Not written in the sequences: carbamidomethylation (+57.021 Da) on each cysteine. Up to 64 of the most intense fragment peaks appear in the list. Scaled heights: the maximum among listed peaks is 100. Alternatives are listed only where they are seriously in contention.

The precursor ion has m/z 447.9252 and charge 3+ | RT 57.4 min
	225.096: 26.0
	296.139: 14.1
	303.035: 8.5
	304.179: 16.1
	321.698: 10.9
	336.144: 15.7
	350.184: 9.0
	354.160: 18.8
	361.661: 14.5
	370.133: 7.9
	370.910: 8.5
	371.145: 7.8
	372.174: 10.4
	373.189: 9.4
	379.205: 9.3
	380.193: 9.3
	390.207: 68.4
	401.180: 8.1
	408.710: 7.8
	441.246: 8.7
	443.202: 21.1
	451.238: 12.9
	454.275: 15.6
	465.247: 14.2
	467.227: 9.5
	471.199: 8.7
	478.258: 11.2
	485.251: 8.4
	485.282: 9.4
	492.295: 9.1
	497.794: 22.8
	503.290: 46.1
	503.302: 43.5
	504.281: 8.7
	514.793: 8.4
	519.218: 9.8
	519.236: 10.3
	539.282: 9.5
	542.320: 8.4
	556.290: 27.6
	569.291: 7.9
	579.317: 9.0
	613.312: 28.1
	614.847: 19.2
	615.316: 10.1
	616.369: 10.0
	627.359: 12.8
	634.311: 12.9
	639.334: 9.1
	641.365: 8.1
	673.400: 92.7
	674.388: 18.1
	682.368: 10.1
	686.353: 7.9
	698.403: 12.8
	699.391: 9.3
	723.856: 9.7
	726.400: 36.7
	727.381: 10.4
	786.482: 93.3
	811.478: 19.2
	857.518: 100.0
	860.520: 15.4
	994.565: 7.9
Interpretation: IFSHALGLINTR
Reliability: firm, 99%
Alternatives: none found
Explained intensity: 52%
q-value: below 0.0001
Source protein: GTP cyclohydrolase 1 type 2 homolog (SAMN05444388_103217, A0A1M5KUQ2)
Protein's organism: Flavobacterium johnsoniae
Stretches of unproven order: F2-S3, N10-R12
Peak assignments:
internal SH: 225.096
y3-NH3: 373.189
y3: 390.207
internal FSHA: 443.202
b4: 485.251
y4-H2O: 485.282
y9 2+: 497.794
y4: 503.290
b5: 556.290
y11 2+: 614.847
y5: 616.369
y6: 673.400
a7: 698.403
b7: 726.400
y7: 786.482
y8: 857.518
y9: 994.565

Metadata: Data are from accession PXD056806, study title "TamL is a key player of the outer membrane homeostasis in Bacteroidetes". Taxon: Flavobacterium johnsoniae. The proteins were cleaved with trypsin. Note that the instrument was timsTOF Pro.